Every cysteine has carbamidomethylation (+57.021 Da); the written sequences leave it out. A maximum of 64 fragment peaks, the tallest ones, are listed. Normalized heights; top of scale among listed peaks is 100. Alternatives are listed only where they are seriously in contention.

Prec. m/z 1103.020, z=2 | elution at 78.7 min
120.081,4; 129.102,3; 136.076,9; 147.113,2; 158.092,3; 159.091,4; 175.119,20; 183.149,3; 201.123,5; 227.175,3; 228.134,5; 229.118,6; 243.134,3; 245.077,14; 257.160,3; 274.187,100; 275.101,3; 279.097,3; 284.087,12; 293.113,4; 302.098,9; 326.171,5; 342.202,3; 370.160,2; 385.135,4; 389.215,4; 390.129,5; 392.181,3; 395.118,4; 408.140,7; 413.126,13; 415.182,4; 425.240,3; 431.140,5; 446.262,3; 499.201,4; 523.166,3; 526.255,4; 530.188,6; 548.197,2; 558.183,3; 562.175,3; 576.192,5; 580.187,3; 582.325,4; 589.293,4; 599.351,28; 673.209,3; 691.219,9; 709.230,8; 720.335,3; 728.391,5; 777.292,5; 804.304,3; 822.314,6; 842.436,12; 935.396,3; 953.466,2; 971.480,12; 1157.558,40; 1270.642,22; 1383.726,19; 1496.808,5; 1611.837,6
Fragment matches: y2 = 274.19 | y9 = 1157.56 | y5 = 599.35 | y10 = 1270.64 | y1 = 175.12 | y11 = 1383.73 | internal-DE = 245.08 | b4-H2O = 413.13 | y8 = 971.48 | b3-H2O = 284.09 | y7 = 842.44 | b6-H2O = 691.22 | b3 = 302.10 | immonium Y = 136.08 | b6 = 709.23 | internal-DEY = 408.14 | b7 = 822.31 | internal-DI = 229.12 | y13 = 1611.84 | internal-PID = 326.17 | internal-DEY-H2O = 390.13 | b5-H2O = 576.19 | y12 = 1496.81 | b4 = 431.14 | y6 = 728.39 | internal-DI-CO = 201.12 | y5-NH3 = 582.33 | y3 = 389.22 | immonium W = 159.09 | internal-EY = 293.11 | internal-YD = 279.10 | internal-DIL = 342.20 | internal-YDI = 392.18 | internal-IL = 227.18 | internal-PIDV = 425.24 | b7-H2O = 804.30 | b8 = 935.40 | internal-EY-H2O = 275.10 | y2-NH3 = 257.16 | y1-NH3 = 158.09 | internal-DEYD = 523.17 | y8-H2O = 953.47
Sequence: EGDEYDILIWENEPIDVR, 0.99
Modified residues: none | Formula: C98H145N23O35 | Backbone bonds with an ion: 14 of 17 | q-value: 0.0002 | Protein's organism: Treponema denticola | Neutral mass: 2204.025 Da

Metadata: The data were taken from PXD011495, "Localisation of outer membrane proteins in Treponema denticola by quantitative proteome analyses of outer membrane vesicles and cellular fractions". Species: Treponema denticola ATCC 35405. Experimental condition: strain: ATCC 35405. Peptides were generated by digestion with trypsin. The instrument used was Q Exactive.